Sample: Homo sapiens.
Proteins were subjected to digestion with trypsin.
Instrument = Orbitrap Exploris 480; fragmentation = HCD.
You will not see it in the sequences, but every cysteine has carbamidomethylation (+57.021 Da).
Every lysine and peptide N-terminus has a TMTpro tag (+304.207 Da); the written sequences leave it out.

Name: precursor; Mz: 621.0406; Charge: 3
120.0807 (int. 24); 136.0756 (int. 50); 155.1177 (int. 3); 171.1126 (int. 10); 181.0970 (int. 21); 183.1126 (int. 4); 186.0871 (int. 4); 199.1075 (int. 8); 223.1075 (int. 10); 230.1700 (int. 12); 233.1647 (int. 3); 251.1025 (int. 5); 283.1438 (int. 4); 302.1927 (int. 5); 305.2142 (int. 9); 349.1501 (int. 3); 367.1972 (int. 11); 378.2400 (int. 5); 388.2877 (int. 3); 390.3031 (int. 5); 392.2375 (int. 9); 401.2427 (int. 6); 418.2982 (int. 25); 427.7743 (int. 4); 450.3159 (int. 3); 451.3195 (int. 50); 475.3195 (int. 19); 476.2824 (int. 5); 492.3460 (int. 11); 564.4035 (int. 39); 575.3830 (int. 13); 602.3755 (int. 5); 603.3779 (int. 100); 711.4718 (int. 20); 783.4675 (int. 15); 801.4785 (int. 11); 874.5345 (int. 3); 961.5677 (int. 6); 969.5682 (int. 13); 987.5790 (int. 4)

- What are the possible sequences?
  IGQPTVSYFLK, confident, 99%

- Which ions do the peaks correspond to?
  451.3195: y(1)
564.4035: y(2)
711.4718: y(3)
874.5345: y(4)
961.5677: y(5)
418.2982: b(1)
475.3195: b(2)
603.3779: b(3)
801.4785: b(5)
987.5790: b(7)
783.4675: b(5)-H2O
969.5682: b(7)-H2O
390.3031: a(1)
575.3830: a(3)
171.1126: int. PT-CO
181.0970: int. PT-H2O
186.0871: int. GQ
199.1075: int. PT
223.1075: int. SY-CO
251.1025: int. SY
120.0807: Imm-F
136.0756: Imm-Y
305.2142: intact tag

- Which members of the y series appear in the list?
  y1, y2, y3, y4 and y5.

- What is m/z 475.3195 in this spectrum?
  The m/z 475.3195 peak is b(2), meaning the first 2 residues (IG), charge 1+.